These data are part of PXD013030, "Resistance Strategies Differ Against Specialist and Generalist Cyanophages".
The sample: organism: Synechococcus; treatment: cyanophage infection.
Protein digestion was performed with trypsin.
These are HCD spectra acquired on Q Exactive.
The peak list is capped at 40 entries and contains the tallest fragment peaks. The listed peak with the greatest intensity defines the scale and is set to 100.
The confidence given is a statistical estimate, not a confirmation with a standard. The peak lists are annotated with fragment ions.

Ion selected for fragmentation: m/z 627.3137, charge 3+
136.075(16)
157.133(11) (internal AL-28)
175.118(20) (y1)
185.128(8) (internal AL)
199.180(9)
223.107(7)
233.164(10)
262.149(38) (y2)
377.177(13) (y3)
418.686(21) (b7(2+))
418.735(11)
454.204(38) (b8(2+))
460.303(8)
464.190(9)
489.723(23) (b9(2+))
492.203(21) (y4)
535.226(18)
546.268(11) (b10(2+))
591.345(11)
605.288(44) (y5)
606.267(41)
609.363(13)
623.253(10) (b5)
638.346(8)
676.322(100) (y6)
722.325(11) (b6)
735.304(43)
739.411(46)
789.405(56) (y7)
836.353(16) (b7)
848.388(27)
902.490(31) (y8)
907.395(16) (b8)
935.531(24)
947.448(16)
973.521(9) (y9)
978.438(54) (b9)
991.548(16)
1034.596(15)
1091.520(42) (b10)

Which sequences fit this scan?
HPDSWVNAALIAIDDSR (prob. 99%)
Another precursor seems to contribute: IHFLDIPVVIEAAC[+57.0215]ER (3+, m/z 628.00): y3 464.19, y4 535.23, y5 606.27, y6 735.30, b6 739.41, y7 848.39, b8 935.53, b9 1034.60